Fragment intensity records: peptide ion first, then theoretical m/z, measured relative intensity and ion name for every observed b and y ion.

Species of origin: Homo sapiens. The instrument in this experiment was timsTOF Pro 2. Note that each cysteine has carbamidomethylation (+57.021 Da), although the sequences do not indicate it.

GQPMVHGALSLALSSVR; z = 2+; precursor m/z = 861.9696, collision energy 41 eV
274.187	290	y2
283.140	500	b3
414.181	128	b4
448.251	174	y4
513.249	941	b5
561.336	546	y5
650.308	999	b6
707.329	349	b7
745.457	569	y7
778.366	151	b8
832.489	302	y8
891.451	674	b9
945.573	558	y9
1016.610	116	y10
1073.631	256	y11
1091.567	465	b11
1162.604	534	b12
1210.690	709	y12
1275.688	697	b13
1309.759	593	y13
1537.852	244	y15

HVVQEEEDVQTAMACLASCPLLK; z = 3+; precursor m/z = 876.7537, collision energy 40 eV
260.197	417	y2
361.677	683	b6 2+
373.281	683	y3
426.198	873	b7 2+
464.262	923	b4
470.334	936	y4
483.712	329	b8 2+
533.246	632	b9 2+
566.796	126	y10 2+
593.304	126	b5
597.275	291	b10 2+
630.364	683	y5
647.799	316	b11 2+
683.318	873	b12 2+
717.396	873	y6
718.359	392	y13 2+
722.347	493	b6
748.838	480	b13 2+
788.433	291	y7
851.389	557	b7
901.518	670	y8
956.432	354	b17 2+
966.416	999	b8
1061.548	708	y9
1065.485	316	b9
1132.585	126	y10
1193.543	569	b10
1263.626	405	y11
1365.628	417	b12
1435.711	632	y13
1496.669	443	b13
1567.706	253	b14

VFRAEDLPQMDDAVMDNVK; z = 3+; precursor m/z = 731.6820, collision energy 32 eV
360.224	347	y3
403.245	177	b3
464.748	772	b8 2+
474.282	78	b4
475.251	298	y4
528.777	298	b9 2+
594.298	446	b10 2+
603.325	468	b5
606.292	588	y5
651.811	290	b11 2+
681.805	446	y12 2+
705.360	694	y6
709.324	177	b12 2+
718.352	999	b6
738.347	298	y13 2+
744.843	78	b13 2+
776.397	191	y7
831.436	468	b7
891.424	234	y8
1006.451	404	y9
1056.547	432	b9
1137.491	340	y10
1187.588	290	b10
1265.550	283	y11
1302.615	156	b11
1362.603	142	y12
1488.679	170	b13

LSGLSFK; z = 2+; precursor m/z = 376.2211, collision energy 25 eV
258.145	109	b3
294.181	465	y2
381.213	999	y3
494.297	692	y4
551.319	574	y5
638.351	732	y6

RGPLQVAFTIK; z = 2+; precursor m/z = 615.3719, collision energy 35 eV
260.197	435	y2
311.183	267	b3
361.245	821	y3
424.267	554	b4
508.313	267	y4
552.325	653	b5
579.350	366	y5
651.394	702	b6
678.419	336	y6
722.431	999	b7
806.477	129	y7
869.499	297	b8
970.547	791	b9
1073.635	208	y10
1083.631	109	b10

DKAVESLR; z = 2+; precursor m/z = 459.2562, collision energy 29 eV
315.166	118	b3
375.235	251	y3
414.235	138	b4
504.278	438	y4
543.277	45	b5
603.346	719	y5
630.309	93	b6
674.383	999	y6

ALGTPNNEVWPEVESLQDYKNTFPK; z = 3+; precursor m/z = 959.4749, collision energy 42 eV
242.150	468	b3
244.166	304	y2
343.198	78	b4
391.234	429	y3
449.245	343	y7 2+
506.759	999	y8 2+
606.325	429	y5
627.330	492	y10 2+
668.336	297	b7
670.846	78	y11 2+
735.367	359	y12 2+
784.901	187	y13 2+
797.379	172	b8
896.447	172	b9
897.483	242	y7
897.949	421	y15 2+
990.989	695	y16 2+
1012.510	86	y8
1040.523	367	y17 2+
1082.526	390	b10
1105.044	187	y18 2+
1140.568	195	y9
1162.066	554	y19 2+
1219.087	398	y20 2+
1267.614	741	y21 2+
1308.622	429	b12
1317.130	367	b23 2+
1340.684	250	y11
1346.648	359	y23 2+
1469.727	172	y12

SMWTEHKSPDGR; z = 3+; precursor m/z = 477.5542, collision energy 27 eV
232.140	256	y2
330.177	362	y6 2+
398.707	265	y7 2+
405.159	265	b3
444.220	681	y4
450.705	407	b7 2+
463.228	230	y8 2+
513.752	486	y9 2+
531.252	796	y5
606.791	583	y10 2+
659.347	999	y6
672.312	407	y11 2+
796.406	530	y7
925.449	212	y8
1026.496	203	y9

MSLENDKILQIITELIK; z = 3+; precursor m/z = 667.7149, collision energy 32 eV
260.197	508	y2
603.371	245	y5
716.455	999	y6
750.411	210	b13 2+
770.969	456	y13 2+
829.539	736	y7
892.032	421	y15 2+
931.455	771	b8
935.548	841	y16 2+
1172.598	175	b10
1183.766	421	y10

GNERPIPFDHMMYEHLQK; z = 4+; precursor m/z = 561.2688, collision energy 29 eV
275.171	647	y2
388.255	155	y3
457.215	577	b4
513.754	535	b9 2+
525.314	155	y4
554.268	155	b5
582.283	478	b10 2+
608.784	295	y9 2+
666.297	310	y10 2+
667.352	141	b6
713.324	197	b12 2+
739.831	943	y11 2+
788.358	999	y12 2+
817.420	380	y6
893.426	380	y14 2+
1026.500	619	b9
1079.501	408	y8

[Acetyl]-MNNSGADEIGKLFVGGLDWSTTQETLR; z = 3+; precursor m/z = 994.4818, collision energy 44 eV
389.251	393	y3
489.176	164	b4
518.293	410	y4
561.283	901	y9 2+
580.256	410	b11 2+
617.235	328	b6
646.352	622	y5
747.400	459	y6
848.447	770	y7
861.304	360	b8
935.479	786	y8
974.388	377	b9
1272.589	180	b12
1290.651	164	y24 2+
1347.621	344	b25 2+
1347.672	999	y25 2+
1406.691	672	y12
1463.713	164	y13
1562.781	377	y14

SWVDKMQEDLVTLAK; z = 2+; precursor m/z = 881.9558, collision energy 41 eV
274.119	149	b2
331.234	904	y3
373.187	999	b3
432.282	513	y4
488.214	756	b4
531.350	338	y5
616.309	580	b5
644.434	607	y6
747.349	432	b6
759.461	135	y7
875.408	540	b7
888.504	310	y8
1004.451	283	b8
1016.562	540	y9
1119.478	189	b9
1147.603	324	y10
1232.562	351	b10
1275.698	688	y11
1331.630	554	b11
1390.725	338	y12
1616.799	783	b14